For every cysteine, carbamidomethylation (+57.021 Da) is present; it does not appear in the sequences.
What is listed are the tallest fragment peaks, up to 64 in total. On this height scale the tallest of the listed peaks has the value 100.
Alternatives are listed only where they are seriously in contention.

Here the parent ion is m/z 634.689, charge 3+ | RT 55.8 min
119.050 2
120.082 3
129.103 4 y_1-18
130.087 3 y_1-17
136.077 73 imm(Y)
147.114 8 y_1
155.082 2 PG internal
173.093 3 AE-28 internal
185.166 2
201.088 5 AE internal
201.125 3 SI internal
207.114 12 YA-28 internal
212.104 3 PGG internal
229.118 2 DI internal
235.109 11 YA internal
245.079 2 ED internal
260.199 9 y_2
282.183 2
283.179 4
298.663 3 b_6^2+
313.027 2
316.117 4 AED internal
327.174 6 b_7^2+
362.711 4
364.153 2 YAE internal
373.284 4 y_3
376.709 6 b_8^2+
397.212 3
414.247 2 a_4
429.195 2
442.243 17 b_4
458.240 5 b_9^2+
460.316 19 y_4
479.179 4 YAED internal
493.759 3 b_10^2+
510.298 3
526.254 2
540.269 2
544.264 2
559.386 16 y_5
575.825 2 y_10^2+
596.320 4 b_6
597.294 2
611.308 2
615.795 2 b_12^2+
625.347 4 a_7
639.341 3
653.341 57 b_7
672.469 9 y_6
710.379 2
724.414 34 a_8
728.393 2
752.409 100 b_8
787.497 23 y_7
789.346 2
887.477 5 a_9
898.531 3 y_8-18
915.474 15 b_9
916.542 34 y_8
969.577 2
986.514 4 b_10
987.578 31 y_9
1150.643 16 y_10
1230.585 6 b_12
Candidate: RDVAPGGVYAEDIVSIIK
P(correct): 0.99
Other contenders: none in contention
Mods: none
Calculated monoisotopic mass: 1901.0258 Da
Explained intensity: 93%
Bond coverage: 13 of 17
Protein's organism: Homo sapiens
Neutral mass: 1901.045 Da
Residues whose order the peaks leave open: R1-A4, P5-G6

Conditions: Species sampled: Homo sapiens. Peptides were fragmented with HCD.